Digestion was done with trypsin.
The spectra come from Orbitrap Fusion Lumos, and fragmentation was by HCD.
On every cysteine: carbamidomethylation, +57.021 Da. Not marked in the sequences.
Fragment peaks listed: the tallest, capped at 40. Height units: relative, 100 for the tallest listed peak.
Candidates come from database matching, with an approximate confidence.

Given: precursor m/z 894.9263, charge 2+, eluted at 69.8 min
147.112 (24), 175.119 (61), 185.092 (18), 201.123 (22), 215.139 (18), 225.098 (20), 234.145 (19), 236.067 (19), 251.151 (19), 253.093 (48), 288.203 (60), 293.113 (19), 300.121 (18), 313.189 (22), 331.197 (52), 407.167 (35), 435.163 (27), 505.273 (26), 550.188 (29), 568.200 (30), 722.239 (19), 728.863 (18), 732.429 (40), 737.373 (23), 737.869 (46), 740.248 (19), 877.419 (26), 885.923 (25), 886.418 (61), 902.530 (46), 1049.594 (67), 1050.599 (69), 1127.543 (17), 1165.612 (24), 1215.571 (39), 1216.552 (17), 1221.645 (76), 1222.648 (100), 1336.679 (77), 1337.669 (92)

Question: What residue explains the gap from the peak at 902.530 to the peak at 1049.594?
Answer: The gap equals 147.064 and corresponds to phenylalanine (F), which has a residue mass of 147.068.

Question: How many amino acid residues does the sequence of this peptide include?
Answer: The peptide is 16 residues long.

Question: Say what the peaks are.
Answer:
y11+ 13C 1222.648
y12+ 1336.679
y11+ 1221.645
y9+ 13C 1050.599
y9+ 1049.594
prec-NH3++ 886.418
y1+ 175.119
y2+ 288.203
internal N[Deamidated]H 253.093
y8+ 902.530
y6+ 732.429
b5+ 568.200
b5-H2O+ 550.188
b4-H2O+ 435.163
prec-H2O++ 885.923
y13++ 737.373
internal N[Deamidated]H-CO 225.098
b7+ 740.248
b7-H2O+ 722.239
internal IT 215.139
y13-NH3++ 728.863

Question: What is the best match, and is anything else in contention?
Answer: EAN[Deamidated]HDGDFGITLTELR - very likely

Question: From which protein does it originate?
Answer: Plasma membrane calcium-transporting ATPase 1 (Atp2b1, G5E829), residues 20 to 35.

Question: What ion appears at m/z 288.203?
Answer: Identity of m/z 288.203: y2+ - the last 2 residues (LR), charge 1+.